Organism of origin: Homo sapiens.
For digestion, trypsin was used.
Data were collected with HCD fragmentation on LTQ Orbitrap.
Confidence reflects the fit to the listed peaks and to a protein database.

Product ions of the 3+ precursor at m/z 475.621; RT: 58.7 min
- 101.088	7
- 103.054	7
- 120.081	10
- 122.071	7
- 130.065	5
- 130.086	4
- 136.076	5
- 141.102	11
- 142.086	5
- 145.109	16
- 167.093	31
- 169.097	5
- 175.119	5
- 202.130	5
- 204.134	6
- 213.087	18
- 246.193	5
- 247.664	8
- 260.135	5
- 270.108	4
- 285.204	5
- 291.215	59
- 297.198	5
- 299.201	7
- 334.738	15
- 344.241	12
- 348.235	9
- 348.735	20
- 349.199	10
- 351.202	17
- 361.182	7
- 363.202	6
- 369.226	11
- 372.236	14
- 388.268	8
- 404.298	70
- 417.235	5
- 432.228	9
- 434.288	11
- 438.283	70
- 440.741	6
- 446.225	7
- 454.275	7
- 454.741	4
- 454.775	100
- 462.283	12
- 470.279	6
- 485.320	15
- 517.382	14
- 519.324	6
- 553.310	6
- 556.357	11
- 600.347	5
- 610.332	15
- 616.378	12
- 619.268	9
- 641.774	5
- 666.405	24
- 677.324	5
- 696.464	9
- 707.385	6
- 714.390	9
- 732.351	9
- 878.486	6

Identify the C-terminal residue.
Lysine, symbol K.

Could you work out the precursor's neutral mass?
The calculation (m/z − 1.00728) × 3 returns 1423.841 Da.

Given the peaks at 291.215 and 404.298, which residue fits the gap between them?
Gap 113.083: leucine or isoleucine (L/I), residue mass 113.084.

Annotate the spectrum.
intact tag (145.109); b1 (260.135); y1 (291.215); y2 (404.298); b6-NH3^2 (446.225); b6^2 (454.741); y6^2 (470.279); y3 (517.382); b4 (600.347); b5 (714.390)

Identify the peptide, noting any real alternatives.
[+144.1021]-DLLNNH[+57.0215]ILK[+144.1021]
ID confidence: fairly high, 90%

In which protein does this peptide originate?
Transforming growth factor-beta-induced protein ig-h3 (TGFBI, Q15582), residues 305 to 313.

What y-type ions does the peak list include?
y1, y2, y3 and y6.

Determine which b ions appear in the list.
b1, b4, b5 and b6.